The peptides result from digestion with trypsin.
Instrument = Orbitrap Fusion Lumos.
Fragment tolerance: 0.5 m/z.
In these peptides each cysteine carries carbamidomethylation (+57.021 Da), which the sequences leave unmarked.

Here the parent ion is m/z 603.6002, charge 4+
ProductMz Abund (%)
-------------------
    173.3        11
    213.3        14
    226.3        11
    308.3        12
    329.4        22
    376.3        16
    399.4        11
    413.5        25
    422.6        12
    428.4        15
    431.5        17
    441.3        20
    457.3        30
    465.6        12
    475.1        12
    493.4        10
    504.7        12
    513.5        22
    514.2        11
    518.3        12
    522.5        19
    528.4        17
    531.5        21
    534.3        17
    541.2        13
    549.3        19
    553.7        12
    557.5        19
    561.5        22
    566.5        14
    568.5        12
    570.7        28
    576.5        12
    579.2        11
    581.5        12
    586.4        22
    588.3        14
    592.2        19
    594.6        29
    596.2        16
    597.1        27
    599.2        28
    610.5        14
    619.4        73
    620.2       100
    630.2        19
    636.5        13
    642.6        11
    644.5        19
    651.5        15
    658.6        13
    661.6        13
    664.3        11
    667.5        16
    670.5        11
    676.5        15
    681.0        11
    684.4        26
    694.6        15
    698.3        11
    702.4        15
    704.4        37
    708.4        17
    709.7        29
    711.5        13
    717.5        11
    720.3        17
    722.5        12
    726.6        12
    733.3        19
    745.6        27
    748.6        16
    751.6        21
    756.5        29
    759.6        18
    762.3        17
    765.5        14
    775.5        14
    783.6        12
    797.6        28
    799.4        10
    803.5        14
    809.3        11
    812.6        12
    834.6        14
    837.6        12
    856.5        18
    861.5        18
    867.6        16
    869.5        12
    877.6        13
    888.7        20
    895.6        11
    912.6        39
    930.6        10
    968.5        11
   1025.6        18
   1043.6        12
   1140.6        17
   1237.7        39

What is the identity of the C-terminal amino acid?
R, arginine.

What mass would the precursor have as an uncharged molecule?
Using (m/z − 1.00728) × 4, the mass is 2410.372 Da.

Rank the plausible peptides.
GLHVKTPQISIPDIDLNLKGPR
Confidence: very strong

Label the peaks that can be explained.
329.4	y3
457.3	y4
684.4	y6
797.6	y7
912.6	y8
1025.6	y9
1140.6	y10
1237.7	y11
619.4	y11(2+)
888.7	y16(2+)
308.3	b3
861.5	b8
431.5	b8(2+)
531.5	b10(2+)
636.5	b6 or b12(2+)